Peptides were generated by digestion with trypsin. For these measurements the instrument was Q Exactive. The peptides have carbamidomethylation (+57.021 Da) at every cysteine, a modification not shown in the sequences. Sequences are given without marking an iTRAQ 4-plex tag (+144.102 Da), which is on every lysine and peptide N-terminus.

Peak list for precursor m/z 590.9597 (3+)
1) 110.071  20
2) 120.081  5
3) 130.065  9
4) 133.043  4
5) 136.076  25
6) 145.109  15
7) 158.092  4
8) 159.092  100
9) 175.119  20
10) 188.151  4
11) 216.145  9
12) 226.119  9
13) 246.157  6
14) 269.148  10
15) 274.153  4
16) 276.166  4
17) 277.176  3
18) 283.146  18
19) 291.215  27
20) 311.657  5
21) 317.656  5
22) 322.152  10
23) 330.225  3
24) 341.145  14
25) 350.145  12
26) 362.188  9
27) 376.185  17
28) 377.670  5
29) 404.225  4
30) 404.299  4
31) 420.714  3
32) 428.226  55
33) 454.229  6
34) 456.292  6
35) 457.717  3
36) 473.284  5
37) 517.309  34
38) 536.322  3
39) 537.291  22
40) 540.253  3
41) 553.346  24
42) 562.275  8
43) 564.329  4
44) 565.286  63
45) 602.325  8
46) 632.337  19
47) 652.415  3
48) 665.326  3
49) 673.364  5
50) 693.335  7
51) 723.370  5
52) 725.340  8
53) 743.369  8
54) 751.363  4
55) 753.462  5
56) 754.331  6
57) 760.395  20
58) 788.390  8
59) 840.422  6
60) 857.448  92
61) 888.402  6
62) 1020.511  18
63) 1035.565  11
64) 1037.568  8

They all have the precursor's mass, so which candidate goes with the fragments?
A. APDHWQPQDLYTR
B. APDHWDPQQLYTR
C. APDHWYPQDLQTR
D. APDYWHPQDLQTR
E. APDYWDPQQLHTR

C, peptide APDHWYPQDLQTR.

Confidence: very strong
Ion assignments: y1 at 175.119 | y2 at 276.166 | y3 at 404.225 | y4 at 517.309 | y5 at 632.337 | y6 at 760.395 | y7 at 857.448 | y8 at 1020.511 | b1 at 216.145 | b3 at 428.226 | b4 at 565.286 | b4++ at 283.146 | b5 at 751.363 | b5++ at 376.185 | b6++ at 457.717 | y1-NH3 at 158.092 | y6-NH3 at 743.369 | y7-NH3 at 840.422 | y7-NH3++ at 420.714 | a1 at 188.151 | a4 at 537.291 | a5 at 723.370 | internal PQ at 226.119 | internal PQD at 341.145 | internal PDH at 350.145 | internal PQDL at 454.229 | Imm-H at 110.071 | Imm-Y at 136.076 | Imm-W at 159.092 | whole tag at 145.109